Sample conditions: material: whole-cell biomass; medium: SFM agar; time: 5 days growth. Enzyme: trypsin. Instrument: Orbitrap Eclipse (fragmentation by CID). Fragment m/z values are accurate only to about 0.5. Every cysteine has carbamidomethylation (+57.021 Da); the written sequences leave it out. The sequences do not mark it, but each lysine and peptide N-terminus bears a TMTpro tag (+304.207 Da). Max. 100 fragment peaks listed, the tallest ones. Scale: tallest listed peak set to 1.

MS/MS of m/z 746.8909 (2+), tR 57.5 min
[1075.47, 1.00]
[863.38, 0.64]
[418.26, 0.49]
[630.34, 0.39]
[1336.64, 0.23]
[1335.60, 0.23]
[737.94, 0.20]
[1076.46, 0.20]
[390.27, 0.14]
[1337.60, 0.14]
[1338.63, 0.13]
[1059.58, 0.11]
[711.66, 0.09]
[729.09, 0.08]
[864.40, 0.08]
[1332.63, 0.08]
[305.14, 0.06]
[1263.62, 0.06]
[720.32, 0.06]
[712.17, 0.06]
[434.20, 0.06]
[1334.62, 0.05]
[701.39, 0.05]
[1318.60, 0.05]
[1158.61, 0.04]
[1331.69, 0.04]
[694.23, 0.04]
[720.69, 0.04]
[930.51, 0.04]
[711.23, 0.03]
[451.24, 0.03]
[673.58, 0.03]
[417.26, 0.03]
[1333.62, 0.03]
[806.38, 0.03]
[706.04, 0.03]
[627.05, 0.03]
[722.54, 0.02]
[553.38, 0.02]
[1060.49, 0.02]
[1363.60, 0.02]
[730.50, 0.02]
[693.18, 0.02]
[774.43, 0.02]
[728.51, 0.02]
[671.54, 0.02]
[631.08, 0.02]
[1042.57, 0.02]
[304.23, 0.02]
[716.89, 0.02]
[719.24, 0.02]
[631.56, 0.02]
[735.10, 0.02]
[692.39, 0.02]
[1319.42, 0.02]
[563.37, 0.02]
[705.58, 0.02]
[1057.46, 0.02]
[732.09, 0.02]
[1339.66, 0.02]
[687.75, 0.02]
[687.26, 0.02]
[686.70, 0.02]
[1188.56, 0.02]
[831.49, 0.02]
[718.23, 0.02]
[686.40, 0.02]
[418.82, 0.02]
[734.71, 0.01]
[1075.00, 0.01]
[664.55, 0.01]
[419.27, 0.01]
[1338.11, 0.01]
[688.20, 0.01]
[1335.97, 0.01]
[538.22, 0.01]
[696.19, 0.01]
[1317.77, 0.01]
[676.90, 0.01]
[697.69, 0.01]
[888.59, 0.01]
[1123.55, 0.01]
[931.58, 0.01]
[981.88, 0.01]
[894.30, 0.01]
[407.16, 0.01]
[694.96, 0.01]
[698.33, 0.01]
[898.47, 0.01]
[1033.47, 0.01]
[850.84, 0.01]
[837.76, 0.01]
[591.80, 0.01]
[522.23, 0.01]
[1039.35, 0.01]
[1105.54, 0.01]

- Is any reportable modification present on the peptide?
  Negative.

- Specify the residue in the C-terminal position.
  R = arginine.

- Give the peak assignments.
  * 434.20 = y3 +VCR
* 806.38 = y7
* 863.38 = y8 +G
* 1075.47 = y10 +PD
* 418.26 = b1 +L
* 630.34 = b3 +PD
* 774.43 = b5 +GS
* 930.51 = b7 +GV
* 1059.58 = b8 +E
* 1158.61 = b9 +V
* 1318.60 = b10 +C
* 417.26 = y3-NH3
* 701.39 = y6-H2O
* 390.27 = a1
* 737.94 = precursor-H2O^2
* 864.40 = y8 iso1
* 931.58 = b7 iso1
* 1060.49 = b8 iso1
* 1076.46 = y10 iso1
* 1319.42 = b10 iso1

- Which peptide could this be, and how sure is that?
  {"LPDGSGVEVCR": 0.99}

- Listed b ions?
  b1, b3, b5, b7, b8, b9 and b10.

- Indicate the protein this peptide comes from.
  Response regulator transcription factor (J4032_00490, A0ABY3WC91), residues 62 to 72; the same sequence is also encoded elsewhere (other genes: 1).